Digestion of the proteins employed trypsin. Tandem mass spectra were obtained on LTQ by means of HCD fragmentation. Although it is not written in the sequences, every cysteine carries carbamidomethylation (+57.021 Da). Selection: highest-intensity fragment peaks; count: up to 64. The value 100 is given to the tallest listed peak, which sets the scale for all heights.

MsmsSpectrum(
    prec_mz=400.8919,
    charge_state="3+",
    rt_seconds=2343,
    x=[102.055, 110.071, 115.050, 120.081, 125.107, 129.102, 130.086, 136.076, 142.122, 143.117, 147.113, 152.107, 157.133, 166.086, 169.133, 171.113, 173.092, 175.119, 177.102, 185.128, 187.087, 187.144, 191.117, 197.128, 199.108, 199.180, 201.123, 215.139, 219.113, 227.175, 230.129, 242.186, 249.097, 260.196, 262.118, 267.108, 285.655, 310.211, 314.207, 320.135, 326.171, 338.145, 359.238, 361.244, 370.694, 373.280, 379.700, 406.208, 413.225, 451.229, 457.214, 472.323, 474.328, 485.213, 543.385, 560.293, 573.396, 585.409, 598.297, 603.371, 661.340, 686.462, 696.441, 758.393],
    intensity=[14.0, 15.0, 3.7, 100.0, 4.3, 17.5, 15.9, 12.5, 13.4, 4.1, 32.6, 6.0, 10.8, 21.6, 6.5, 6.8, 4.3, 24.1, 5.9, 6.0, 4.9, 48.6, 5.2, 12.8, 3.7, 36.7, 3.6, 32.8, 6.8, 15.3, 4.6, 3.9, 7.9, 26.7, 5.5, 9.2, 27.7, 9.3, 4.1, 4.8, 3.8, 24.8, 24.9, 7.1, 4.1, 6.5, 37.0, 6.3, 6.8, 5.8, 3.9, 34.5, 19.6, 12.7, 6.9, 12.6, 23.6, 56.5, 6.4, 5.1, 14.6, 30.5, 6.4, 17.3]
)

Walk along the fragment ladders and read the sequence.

The 3+ precursor ion, m/z 400.8919, has neutral mass 1199.654 Da.

y ladder, starting at 19.018 for water plus a proton, read from the C-terminus:
y1 147.113: +128.095 = K
y2 260.196: +113.083 = L/I
y3 373.280: +113.084 = L/I
y4 474.328: +101.048 = T
y5 603.371: +129.043 = E
Subtracting the last y ion from MH+: 597.29 = a gap of unknown composition

From the N-terminus, the b series, with one proton (1.007) as its origin:
b? 338.145: +337.138 = a gap of unknown composition
b? 485.213: +147.068 = F
b? 598.297: +113.084 = L/I

That gives <337.138>FLETLLK; these steps do not settle the rest. Mass does not tell L from I, so L stands for either.

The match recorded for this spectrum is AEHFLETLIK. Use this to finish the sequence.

337.138 Da is AEH, whose residues add up to 337.139.
Its calculated mass is 1199.655 Da, and the precursor gives 1199.654.

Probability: 0.99
Peak labels:
102.055  E immonium
110.071  H immonium
120.081  F immonium
129.102  y1-H2O
130.086  y1-NH3
147.113  y1
173.092  a2
187.144  y3++
242.186  y2-H2O
260.196  y2
320.135  b3-H2O
338.145  b3
373.280  y3
474.328  y4
485.213  b4
598.297  b5
603.371  y5
Probably mixed in: GGFALPTFTHR (3+), giving b2 115.050, y1 175.119, b3 262.118, y3 413.225, y4 560.293, y5 661.340, y6 758.393